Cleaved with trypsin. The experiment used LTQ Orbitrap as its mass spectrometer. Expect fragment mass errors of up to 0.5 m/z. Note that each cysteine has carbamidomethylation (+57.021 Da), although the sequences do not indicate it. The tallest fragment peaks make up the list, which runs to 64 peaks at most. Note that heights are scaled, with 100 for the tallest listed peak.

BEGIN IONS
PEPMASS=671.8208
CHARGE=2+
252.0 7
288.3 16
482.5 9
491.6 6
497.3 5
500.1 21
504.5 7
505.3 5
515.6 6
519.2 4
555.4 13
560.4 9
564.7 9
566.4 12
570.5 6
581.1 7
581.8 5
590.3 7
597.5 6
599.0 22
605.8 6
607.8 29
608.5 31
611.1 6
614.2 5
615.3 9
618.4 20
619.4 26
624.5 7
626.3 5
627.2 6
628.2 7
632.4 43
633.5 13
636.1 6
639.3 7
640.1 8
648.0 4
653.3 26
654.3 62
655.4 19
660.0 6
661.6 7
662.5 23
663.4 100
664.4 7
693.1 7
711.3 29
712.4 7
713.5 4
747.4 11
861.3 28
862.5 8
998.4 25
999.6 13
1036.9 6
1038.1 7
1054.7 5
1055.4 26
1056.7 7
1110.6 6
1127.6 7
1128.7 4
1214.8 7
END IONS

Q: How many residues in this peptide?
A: It contains 11 residues.

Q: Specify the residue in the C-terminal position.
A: Arginine, i.e. R.

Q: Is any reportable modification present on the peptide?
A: Nope.

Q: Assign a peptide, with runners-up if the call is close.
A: KSEHNDQSEIR, probability 0.99

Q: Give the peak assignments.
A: y5 (632.4) | b6 (711.3) | y10++ (607.8) | y7 (861.3) | b9 (1055.4) | y8 (998.4) | y10-H2O++ (599.0) | y8++ (500.1) | y2 (288.3) | y5 isotope (633.5) | y9-H2O++ (555.4) | y6 (747.4) | y9++ (564.7) | y5-NH3 (615.3) | b6 isotope (712.4) | y9 (1127.6) | y9-NH3 (1110.6) | y9 isotope (1128.7)

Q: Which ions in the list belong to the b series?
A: b6 and b9.

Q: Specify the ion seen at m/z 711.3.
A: The peak at m/z 711.3 is the ion b6, which here means the first 6 residues (KSEHND), charge 1+.

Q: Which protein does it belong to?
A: Interferon-induced protein with tetratricopeptide repeats 3 (Ifit3, Q64345), residues 82 to 92.

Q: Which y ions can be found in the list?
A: y2, y5, y6, y7, y8, y9 and y10.